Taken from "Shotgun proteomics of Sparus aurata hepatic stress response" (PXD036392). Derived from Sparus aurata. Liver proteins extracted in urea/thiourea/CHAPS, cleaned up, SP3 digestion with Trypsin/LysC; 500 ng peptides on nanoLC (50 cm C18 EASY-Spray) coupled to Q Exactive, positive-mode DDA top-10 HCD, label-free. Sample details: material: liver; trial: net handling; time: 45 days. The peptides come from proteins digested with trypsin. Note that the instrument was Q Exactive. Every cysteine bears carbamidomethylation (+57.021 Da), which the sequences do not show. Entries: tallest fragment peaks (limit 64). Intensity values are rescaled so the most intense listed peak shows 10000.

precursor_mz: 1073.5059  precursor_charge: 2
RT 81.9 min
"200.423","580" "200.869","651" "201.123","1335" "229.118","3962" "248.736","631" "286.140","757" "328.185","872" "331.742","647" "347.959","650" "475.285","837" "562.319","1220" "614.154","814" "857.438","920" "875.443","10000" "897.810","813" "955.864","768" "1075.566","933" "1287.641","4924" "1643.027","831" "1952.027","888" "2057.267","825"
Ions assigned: a2 201.123, b2 229.118, int VEG 286.140, b3 328.185, y4 475.285, y5 562.319, y8-H2O 857.438, y8 875.443, y10 1075.566, y12 1287.641
Sequence: DLVEGSEEPDSIPTDSIQSK
Assignment confidence: highly likely, 90%
Modified residues: none | Chemical formula: C89H144N22O39 | Calculated monoisotopic mass: 2144.9961 Da | Mass error: +0.5 ppm | Species: Sparus aurata | Measured neutral mass: 2144.997 Da